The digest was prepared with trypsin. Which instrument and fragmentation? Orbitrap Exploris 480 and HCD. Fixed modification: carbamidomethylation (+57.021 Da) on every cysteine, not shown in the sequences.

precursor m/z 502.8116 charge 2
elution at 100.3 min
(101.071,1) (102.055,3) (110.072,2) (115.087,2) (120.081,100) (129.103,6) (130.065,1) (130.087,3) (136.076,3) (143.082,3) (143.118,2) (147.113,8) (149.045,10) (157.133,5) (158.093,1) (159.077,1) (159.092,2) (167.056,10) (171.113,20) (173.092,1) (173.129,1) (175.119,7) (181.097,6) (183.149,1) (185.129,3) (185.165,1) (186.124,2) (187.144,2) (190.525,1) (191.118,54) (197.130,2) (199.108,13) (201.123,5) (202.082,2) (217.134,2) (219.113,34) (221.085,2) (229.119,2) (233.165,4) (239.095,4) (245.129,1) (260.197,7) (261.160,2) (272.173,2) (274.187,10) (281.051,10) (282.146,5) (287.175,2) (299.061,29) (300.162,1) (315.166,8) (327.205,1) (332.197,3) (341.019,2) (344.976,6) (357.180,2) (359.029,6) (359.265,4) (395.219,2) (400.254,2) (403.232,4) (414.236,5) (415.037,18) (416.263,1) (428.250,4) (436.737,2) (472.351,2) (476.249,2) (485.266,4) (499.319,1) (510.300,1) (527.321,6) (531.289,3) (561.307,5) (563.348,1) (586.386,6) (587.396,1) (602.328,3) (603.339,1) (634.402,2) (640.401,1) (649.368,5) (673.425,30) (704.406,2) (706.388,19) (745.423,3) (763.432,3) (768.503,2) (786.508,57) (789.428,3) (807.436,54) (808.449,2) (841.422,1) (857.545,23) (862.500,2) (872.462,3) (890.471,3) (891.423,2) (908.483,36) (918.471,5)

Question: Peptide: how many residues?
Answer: It contains 9 residues.

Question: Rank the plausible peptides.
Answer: FALSNLVLK - secure

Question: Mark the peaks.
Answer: 120.081 [imm F] | 129.103 [y1-H2O] | 130.087 [y1-NH3] | 147.113 [y1] | 157.133 [internal AL-CO] | 173.129 [internal LS-CO] | 185.129 [internal AL] | 191.118 [a2] | 201.123 [internal LS] | 202.082 [internal SN] | 219.113 [b2] | 260.197 [y2] | 315.166 [internal LSN] | 327.205 [internal NLV] | 332.197 [b3] | 359.265 [y3] | 414.236 [internal SNLV] | 428.250 [internal LSNL] | 472.351 [y4] | 673.425 [y6] | 745.423 [b7] | 768.503 [y7-H2O] | 786.508 [y7] | 857.545 [y8]

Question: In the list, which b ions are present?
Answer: b2, b3 and b7.